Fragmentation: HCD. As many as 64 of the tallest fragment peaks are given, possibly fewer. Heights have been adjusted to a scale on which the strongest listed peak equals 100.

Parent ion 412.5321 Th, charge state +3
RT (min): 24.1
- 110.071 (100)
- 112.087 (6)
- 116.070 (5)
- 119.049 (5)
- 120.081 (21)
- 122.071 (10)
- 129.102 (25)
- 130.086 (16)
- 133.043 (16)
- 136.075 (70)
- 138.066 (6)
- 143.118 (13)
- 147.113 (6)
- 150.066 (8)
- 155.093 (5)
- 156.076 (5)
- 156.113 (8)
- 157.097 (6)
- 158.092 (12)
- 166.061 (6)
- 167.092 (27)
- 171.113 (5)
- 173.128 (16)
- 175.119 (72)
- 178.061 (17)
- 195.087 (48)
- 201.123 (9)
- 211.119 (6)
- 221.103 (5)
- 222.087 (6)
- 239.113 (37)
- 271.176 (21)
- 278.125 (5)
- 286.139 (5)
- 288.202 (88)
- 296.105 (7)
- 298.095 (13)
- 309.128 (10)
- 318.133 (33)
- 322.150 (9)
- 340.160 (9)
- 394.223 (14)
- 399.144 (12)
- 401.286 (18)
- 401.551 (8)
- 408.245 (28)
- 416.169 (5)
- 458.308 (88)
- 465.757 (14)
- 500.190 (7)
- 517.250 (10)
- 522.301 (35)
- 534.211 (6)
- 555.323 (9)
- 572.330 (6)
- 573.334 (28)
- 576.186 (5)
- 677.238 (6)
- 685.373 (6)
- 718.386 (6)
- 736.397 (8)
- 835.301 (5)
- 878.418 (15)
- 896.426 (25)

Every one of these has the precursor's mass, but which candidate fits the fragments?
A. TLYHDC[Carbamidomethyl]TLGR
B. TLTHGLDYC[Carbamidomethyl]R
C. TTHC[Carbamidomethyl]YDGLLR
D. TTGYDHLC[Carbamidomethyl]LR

The answer is C. b and y ions matched in the spectrum: 1 for A, 1 for B, 11 for C and 3 for D.

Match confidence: 99%
Peak assignments:
mz,ion
110.071,imm H
288.202,y2
458.308,y4
175.119,y1
136.075,imm Y
239.113,internal TH
573.334,y5
896.426,y7
271.176,y2-17
401.286,y3
133.043,imm C(cam)
878.418,y7-18
143.118,internal GL-28
298.095,internal HC[Carbamidomethyl]
158.092,y1-17
399.144,internal THC[Carbamidomethyl]
517.250,y8(2+)
340.160,b3
555.323,y5-18
322.150,b3-18
736.397,y6
500.190,b4
112.087,imm R-17
211.119,internal TH-28
718.386,y6-18
171.113,internal GL
221.103,internal TH-18
286.139,internal DGL
835.301,b7
576.186,internal HC[Carbamidomethyl]YD